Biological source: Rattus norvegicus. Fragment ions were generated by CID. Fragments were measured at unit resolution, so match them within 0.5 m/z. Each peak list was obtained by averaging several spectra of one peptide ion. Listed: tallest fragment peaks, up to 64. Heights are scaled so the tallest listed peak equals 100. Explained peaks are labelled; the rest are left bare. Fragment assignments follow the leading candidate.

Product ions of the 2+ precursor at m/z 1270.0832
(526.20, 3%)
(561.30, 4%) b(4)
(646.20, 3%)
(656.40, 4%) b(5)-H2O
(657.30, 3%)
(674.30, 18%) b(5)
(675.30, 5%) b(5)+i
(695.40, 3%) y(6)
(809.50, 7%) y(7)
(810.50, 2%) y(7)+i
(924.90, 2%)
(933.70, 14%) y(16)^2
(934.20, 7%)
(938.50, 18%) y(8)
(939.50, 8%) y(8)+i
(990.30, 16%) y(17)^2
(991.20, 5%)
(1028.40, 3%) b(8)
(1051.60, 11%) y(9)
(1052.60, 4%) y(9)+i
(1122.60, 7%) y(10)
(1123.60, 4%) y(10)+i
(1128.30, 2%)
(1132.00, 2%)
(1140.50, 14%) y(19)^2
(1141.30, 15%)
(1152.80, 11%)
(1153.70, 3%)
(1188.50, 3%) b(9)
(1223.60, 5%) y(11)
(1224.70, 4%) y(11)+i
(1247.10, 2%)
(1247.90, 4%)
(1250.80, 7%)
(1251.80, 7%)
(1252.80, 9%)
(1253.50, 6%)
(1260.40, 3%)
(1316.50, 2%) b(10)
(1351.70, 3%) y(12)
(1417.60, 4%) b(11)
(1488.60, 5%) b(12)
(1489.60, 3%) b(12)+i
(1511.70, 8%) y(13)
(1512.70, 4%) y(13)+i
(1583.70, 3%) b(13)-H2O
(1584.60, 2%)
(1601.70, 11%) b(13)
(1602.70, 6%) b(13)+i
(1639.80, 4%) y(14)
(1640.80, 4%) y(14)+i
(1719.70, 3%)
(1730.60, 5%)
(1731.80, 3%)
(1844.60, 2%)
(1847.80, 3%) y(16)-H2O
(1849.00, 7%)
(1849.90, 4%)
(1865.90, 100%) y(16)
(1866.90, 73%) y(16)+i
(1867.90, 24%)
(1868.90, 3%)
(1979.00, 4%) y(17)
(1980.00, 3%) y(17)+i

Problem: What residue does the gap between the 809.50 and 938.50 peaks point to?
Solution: The peaks are 129.00 apart, matching glutamate (E) with residue mass 129.04.

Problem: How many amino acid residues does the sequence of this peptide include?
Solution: 21 residues.

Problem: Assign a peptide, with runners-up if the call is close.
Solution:
1. MQWDIPEQC[Carbamidomethyl]QTAIENSYQVAK 99%

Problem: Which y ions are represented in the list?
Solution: y6, y7, y8, y9, y10, y11, y12, y13, y14, y16, y17 and y19.